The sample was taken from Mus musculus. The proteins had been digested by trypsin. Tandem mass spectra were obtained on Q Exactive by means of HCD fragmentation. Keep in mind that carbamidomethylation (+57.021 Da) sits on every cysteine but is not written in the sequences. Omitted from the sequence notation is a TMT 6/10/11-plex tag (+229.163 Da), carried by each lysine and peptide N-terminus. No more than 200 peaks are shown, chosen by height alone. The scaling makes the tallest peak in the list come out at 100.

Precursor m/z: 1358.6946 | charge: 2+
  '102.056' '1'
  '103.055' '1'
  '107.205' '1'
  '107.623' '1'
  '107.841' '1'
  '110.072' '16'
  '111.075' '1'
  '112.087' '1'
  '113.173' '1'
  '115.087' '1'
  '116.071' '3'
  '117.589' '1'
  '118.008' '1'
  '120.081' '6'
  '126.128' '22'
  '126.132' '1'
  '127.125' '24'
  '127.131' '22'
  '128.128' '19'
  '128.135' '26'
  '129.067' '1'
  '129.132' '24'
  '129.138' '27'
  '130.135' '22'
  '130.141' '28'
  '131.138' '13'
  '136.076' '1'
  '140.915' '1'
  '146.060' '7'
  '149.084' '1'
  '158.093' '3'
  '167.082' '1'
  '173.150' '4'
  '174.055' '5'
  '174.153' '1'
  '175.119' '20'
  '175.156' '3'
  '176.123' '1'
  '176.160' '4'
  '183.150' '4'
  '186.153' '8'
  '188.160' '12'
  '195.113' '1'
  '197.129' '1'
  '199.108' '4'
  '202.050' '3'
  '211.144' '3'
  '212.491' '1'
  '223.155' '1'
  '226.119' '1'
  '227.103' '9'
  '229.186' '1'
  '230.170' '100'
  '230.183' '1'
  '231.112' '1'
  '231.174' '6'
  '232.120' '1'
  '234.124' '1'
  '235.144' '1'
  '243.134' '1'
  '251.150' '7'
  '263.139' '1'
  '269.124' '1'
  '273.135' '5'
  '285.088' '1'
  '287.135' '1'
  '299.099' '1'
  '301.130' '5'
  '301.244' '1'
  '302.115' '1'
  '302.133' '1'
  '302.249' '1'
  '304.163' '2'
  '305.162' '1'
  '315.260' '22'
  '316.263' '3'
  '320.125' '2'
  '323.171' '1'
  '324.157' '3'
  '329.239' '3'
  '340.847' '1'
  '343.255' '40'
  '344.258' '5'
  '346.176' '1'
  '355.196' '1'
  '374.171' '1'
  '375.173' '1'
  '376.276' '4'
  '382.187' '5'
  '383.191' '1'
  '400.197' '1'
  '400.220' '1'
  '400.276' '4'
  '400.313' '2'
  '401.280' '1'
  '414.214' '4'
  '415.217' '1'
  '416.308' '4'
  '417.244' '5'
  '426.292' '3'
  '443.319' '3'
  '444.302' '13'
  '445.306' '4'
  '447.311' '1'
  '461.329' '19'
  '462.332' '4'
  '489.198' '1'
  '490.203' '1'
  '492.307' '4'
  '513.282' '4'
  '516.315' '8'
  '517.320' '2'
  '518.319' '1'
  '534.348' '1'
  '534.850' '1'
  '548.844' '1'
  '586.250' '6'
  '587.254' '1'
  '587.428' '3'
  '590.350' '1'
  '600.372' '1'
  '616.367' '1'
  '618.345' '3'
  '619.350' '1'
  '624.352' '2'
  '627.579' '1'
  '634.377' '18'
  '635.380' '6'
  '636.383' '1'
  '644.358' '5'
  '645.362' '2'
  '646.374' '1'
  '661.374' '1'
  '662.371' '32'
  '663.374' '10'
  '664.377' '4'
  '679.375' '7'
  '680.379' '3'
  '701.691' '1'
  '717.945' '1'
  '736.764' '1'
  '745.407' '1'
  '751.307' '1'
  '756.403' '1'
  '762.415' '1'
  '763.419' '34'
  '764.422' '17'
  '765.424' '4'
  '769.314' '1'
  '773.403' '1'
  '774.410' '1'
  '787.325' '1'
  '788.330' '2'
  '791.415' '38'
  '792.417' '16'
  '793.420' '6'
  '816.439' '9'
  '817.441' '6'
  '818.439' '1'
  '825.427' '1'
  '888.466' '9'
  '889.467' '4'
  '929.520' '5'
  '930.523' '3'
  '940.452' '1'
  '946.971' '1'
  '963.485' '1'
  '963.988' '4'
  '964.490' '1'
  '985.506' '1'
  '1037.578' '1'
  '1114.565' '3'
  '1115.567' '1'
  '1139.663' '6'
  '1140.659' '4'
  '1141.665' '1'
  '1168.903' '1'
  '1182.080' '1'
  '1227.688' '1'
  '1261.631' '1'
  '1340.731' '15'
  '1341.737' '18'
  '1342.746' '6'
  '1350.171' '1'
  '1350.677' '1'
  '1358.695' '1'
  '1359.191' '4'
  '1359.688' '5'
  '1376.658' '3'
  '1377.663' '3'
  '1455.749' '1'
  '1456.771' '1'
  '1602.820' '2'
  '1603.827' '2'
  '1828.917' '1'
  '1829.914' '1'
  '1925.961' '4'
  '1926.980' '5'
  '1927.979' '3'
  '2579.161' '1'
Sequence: LTW[Dioxidation]EPPEFDGGSPILHYVLER
Estimated confidence: fairly high
Formula: C123[13C]4H187N28[15N]O37
Theoretical neutral mass: 2715.3747 Da
Precursor mass error: -0.0 ppm
Bond coverage: 17 of 20
Source protein: Titin (Ttn, A2ASS6)
Protein positions: 16287-16307
Protein's organism: Mus musculus
Observed mass: 2715.375 Da
Peak annotations:
175.119,y1
304.163,y2
417.244,y3
516.315,y4
679.375,y5
816.439,y6
929.520,y7
1139.663,y9
1340.731,y12
1455.749,y13
1602.820,y14
1828.917,y16
1925.961,y17
963.485,y17^2
343.255,b1
444.302,b2
662.371,b3
791.415,b4
888.466,b5
985.506,b6
1114.565,b7
1261.631,b8
1376.658,b9
158.093,y1-NH3
287.135,y2-NH3
400.220,y3-NH3
661.374,y5-H2O
426.292,b2-H2O
644.358,b3-H2O
773.403,b4-H2O
315.260,a1
416.308,a2
634.377,a3
763.419,a4
1350.171,precursor-NH3^2
1358.695,precursor^2
183.150,internal-PI-CO
195.113,internal-PP
199.108,internal-EP-CO
211.144,internal-PI
223.155,internal-LH-CO
227.103,internal-EP
235.144,internal-YV-CO
243.134,internal-LE
251.150,internal-LH
263.139,internal-YV
273.135,internal-HY-CO
301.130,internal-HY
302.115,internal-TW[Dioxidation]-H2O
320.125,internal-TW[Dioxidation]
324.157,internal-EPP
355.196,internal-GSPI
374.171,internal-PEF
400.197,internal-HYV
414.214,internal-LHY
489.198,internal-PEFD
513.282,internal-LHYV
586.250,internal-PPEFD
624.352,internal-PILHY
102.056,imm E
110.072,imm H
112.087,imm R-NH3
120.081,imm F
136.076,imm Y
230.170,intact tag
126.128,tag reporter
126.132,tag reporter
127.125,tag reporter
127.131,tag reporter
128.128,tag reporter
128.135,tag reporter
129.132,tag reporter
129.138,tag reporter
130.135,tag reporter
130.141,tag reporter
131.138,tag reporter
111.075,imm H+i
176.123,y1+i
231.174,intact tag+i
302.133,internal-HY+i
316.263,a1+i
344.258,b1+i
375.173,internal-PEF+i
415.217,internal-LHY+i
445.306,b2+i
517.320,y4+i
518.319,y4+2i
587.254,internal-PPEFD+i
635.380,a3+i
636.383,a3+2i
645.362,b3-H2O+i
663.374,b3+i
664.377,b3+2i
680.379,y5+i
764.422,a4+i
765.424,a4+2i
774.410,b4-H2O+i
792.417,b4+i
793.420,b4+2i
817.441,y6+i
818.439,y6+2i
889.467,b5+i
930.523,y7+i
1115.567,b7+i
1140.659,y9+i
1141.665,y9+2i
1341.737,y12+i
1342.746,y12+2i
1350.677,precursor-NH3^2+i
1377.663,b9+i
1603.827,y14+i
1829.914,y16+i
1926.980,y17+i
1927.979,y17+2i